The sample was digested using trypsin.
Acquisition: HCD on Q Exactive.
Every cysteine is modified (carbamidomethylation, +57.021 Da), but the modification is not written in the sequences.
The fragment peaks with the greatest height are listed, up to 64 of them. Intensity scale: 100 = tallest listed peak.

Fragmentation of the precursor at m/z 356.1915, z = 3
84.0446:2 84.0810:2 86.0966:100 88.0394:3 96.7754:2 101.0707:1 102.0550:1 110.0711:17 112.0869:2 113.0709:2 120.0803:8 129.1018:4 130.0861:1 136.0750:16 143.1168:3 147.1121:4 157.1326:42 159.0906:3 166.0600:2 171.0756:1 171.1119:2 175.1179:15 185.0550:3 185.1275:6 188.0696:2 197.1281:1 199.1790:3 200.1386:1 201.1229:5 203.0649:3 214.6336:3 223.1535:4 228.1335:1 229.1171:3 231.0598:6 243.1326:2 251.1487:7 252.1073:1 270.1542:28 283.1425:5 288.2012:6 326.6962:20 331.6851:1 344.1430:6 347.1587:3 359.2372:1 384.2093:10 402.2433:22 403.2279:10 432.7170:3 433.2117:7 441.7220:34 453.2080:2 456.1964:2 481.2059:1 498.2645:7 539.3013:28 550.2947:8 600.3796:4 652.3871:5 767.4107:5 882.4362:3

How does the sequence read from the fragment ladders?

Neutral mass 1065.553 Da (precursor m/z 356.1915, 3+).

y ions in order from the C-terminus, measured from water plus a proton (19.018):
y1 175.1179: +156.1001 = R
y2 288.2012: +113.0833 = L/I
y3 402.2433: +114.0421 = N
y4 539.3013: +137.0580 = H
y5 652.3871: +113.0858 = L/I
y6 767.4107: +115.0236 = D
y7 882.4362: +115.0255 = D
Last y -> MH+ (whole peptide): 184.12 = a gap, perhaps A + L/I

Sequence with mass gaps: <184.12>DDLHNLR. I and L are not distinguished.

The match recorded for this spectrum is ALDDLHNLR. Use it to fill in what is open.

184.12: AL, 184.121 by calculation
Calculated mass 1065.557 Da; observed 1065.553 Da.

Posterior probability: 99%
Marked peaks:
mz,ion
86.0966,immonium L/I
88.0394,immonium D
110.0711,immonium H
112.0869,immonium R-NH3
157.1326,a2+
175.1179,y1+
185.1275,b2+
200.1386,internal NL-CO
201.1229,internal LD-CO
203.0649,internal DD-CO
223.1535,internal LH-CO
228.1335,internal NL
229.1171,internal LD
231.0598,internal DD
251.1487,internal LH
252.1073,internal HN
270.1542,y4++
288.2012,y2+
326.6962,y5++
344.1430,internal LDD
384.2093,y6++
402.2433,y3+
432.7170,y7-H2O++
433.2117,y7-NH3++
441.7220,y7++
498.2645,y8++
539.3013,y4+
652.3871,y5+
767.4107,y6+
882.4362,y7+